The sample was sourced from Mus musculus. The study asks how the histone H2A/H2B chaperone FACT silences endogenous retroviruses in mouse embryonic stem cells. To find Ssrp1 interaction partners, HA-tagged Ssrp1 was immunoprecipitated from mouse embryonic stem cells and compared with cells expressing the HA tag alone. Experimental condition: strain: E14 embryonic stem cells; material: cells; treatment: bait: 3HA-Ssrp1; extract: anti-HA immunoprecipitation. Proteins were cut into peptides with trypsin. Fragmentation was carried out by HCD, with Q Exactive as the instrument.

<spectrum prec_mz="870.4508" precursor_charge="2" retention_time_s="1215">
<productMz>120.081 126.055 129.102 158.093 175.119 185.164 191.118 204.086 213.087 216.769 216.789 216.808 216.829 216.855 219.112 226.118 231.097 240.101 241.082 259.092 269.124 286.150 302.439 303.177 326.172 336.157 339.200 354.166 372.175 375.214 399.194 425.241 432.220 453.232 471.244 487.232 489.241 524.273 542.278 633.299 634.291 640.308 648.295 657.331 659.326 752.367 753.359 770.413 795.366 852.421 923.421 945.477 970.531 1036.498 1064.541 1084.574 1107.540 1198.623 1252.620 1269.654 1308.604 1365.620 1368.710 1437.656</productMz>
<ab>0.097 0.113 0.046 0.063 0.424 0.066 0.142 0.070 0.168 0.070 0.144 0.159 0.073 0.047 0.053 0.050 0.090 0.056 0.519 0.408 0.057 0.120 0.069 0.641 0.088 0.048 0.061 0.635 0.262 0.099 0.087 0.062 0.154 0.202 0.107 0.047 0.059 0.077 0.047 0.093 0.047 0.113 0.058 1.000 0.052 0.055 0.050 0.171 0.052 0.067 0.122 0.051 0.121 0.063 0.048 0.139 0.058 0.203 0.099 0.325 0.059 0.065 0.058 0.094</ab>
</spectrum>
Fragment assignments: 175.119 [y1], 303.177 [y2], 432.220 [y3], 489.241 [y4], 657.331 [y6], 770.413 [y7], 970.531 [y9], 1084.574 [y10], 1198.623 [y11], 1269.654 [y12], 1368.710 [y13], 259.092 [b2], 372.175 [b3], 471.244 [b4], 542.278 [b5], 158.093 [y1-NH3], 286.150 [y2-NH3], 640.308 [y6-NH3], 1252.620 [y12-NH3], 241.082 [b2-H2O], 354.166 [b3-H2O], 453.232 [b4-H2O], 524.273 [b5-H2O], 231.097 [a2], 226.118 [int PAG], 339.200 [int LPAG]
Possible identities:
1) [Acetyl]-SELVANNVTLPAGEQR (likely)